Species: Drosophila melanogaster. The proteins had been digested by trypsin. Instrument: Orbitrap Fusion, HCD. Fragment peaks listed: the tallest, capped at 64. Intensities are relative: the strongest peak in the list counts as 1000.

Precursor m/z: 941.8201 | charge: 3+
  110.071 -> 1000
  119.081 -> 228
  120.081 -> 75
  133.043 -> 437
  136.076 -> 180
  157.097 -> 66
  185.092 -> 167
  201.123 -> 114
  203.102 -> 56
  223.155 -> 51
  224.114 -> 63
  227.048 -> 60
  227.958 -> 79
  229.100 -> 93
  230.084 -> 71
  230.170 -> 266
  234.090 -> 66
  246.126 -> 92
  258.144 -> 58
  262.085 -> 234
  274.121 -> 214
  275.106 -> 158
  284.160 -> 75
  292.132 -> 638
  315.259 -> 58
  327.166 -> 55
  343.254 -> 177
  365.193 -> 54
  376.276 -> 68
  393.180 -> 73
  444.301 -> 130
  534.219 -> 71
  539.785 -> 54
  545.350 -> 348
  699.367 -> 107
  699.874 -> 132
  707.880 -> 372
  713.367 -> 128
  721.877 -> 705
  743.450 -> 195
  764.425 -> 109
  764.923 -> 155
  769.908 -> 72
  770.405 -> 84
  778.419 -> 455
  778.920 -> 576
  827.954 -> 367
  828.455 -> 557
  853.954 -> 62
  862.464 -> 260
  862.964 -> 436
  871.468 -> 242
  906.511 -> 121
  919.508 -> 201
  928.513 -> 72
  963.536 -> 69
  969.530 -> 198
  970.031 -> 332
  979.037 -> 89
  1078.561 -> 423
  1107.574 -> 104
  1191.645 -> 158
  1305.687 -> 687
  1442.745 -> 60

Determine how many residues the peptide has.
Its length is 24 residues.

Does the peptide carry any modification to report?
Yep: a TMT 6/10/11-plex tag on the N-terminus and carbamidomethylation on C23.

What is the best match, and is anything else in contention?
(+229.16)-LTTPTYGDLNHLVSLTMSGVTTC(+57.02)L
Probability correct: 99%

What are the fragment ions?
292.13 (y2), 393.18 (y3), 343.25 (b1), 444.30 (b2), 545.35 (b3), 743.45 (b5), 906.51 (b6), 963.54 (b7), 1078.56 (b8), 1191.65 (b9), 1305.69 (b10), 1442.75 (b11), 721.88 (b11++), 778.42 (b12++), 827.95 (b13++), 871.47 (b14++), 274.12 (y2-H2O), 713.37 (b11-NH3++), 769.91 (b12-NH3++), 862.46 (b14-H2O++), 969.53 (b16-H2O++), 1107.57 (b19-NH3++), 315.26 (a1), 157.10 (internal GV), 185.09 (internal TT-H2O), 201.12 (internal SL), 203.10 (internal TT), 234.09 (internal TC(+57.02)-CO), 258.14 (internal GVT), 262.09 (internal TC(+57.02)), 365.19 (internal LNH), 534.22 (internal PTYGD), 110.07 (imm H), 133.04 (imm C(cam)), 136.08 (imm Y), 230.17 (tag ion), 770.41 (b12-NH3++ M+1), 778.92 (b12++ M+1), 828.46 (b13++ M+1), 862.96 (b14-H2O++ M+1), 970.03 (b16-H2O++ M+1)